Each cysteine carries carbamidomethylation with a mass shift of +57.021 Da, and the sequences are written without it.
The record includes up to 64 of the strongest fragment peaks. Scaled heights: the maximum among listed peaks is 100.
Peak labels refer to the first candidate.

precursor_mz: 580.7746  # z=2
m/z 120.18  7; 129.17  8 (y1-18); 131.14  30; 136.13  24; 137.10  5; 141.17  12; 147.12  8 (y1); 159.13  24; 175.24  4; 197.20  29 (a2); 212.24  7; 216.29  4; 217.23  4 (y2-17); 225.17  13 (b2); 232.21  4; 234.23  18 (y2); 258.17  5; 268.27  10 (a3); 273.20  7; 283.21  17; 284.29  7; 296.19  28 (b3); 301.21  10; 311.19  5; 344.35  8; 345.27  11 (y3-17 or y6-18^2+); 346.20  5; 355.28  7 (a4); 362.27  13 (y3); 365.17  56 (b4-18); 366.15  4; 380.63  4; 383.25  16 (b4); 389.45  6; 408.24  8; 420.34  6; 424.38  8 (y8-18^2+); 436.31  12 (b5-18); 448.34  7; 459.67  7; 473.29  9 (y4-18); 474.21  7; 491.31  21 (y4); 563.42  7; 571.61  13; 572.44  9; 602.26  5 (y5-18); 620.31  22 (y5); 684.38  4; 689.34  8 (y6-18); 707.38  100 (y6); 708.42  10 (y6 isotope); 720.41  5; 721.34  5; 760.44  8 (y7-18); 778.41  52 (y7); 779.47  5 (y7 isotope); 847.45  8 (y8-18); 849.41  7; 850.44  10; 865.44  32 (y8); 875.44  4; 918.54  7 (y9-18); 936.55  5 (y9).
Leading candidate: (-17.03)-QIASASEEQSK, very high
Modifications: cyclisation to pyroglutamate on the N-terminus
Formula: C47H77N13O21
Monoisotopic mass: 1159.5357 Da
Mass error: -0.9 ppm
Cleavages seen: 9 of 10
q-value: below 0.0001
Measured neutral mass: 1159.535 Da

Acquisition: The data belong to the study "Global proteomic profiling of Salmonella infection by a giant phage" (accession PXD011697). Proteolysis was carried out with trypsin. The spectra were recorded on Orbitrap Fusion Lumos. Fragments were measured at unit resolution, so match them within 0.5 m/z.